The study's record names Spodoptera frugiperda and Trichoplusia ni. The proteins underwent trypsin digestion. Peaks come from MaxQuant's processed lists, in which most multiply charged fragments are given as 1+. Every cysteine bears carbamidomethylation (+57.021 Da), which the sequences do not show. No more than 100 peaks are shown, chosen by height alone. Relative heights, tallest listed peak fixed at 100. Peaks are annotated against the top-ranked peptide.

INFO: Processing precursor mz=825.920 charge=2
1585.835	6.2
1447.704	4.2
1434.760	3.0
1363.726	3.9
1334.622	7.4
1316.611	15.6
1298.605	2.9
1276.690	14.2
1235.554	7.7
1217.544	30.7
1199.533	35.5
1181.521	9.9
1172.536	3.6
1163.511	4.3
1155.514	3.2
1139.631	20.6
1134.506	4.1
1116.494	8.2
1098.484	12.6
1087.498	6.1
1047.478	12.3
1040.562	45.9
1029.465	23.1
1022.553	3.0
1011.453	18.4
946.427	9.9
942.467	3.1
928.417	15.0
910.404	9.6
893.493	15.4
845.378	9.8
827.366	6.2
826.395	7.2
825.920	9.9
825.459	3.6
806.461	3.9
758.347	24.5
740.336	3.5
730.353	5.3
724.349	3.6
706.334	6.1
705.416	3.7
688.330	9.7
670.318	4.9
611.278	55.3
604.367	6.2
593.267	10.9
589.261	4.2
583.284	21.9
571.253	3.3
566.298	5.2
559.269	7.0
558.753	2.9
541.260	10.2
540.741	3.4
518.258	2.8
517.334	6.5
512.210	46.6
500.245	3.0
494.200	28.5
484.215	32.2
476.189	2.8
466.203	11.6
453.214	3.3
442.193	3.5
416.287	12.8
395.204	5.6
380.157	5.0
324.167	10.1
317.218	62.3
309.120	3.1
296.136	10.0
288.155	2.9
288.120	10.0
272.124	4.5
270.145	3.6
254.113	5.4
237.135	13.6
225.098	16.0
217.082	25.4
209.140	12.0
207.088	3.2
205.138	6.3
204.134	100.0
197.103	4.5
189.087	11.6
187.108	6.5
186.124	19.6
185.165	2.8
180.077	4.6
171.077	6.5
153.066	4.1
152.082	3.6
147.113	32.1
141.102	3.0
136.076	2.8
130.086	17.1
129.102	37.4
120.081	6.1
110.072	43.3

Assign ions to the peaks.
imm. H 110.072
imm. F 120.081
y1-H2O 129.102
y1-NH3 130.086
y1 147.113
y2-H2O 186.124
y2-NH3 187.108
a2 189.087
internal-SH-CO 197.103
y2 204.134
y2 isotope 205.138
internal-SH-H2O 207.088
internal-HV-CO 209.140
b2 217.082
internal-SH 225.098
internal-HV 237.135
internal-STV-H2O 270.145
b3 288.120
internal-STV 288.155
internal-ASH 296.136
y3 317.218
internal-SHV 324.167
internal-ASHV 395.204
y4 416.287
a5 484.215
b5-H2O 494.200
b5 512.210
y5 517.334
b11-H2O++ 558.753
a6 583.284
b6-H2O 593.267
y6 604.367
b6 611.278
y7 705.416
a7 730.353
b7-H2O 740.336
b7 758.347
y8 806.461
precursor++ 825.920
b8 845.378
y9 893.493
b9-H2O 928.417
b9 946.427
y10-H2O 1022.553
b10-H2O 1029.465
y10 1040.562
b10 1047.478
b11-H2O 1116.494
b11 1134.506
y11 1139.631
b12-H2O 1217.544
b12 1235.554
y12 1276.690
b13-H2O 1316.611
b13 1334.622
y13 1363.726
y14 1434.760
b14 1447.704

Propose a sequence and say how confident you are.
SEASHVFSTTSTVIGK (near certain, 99%)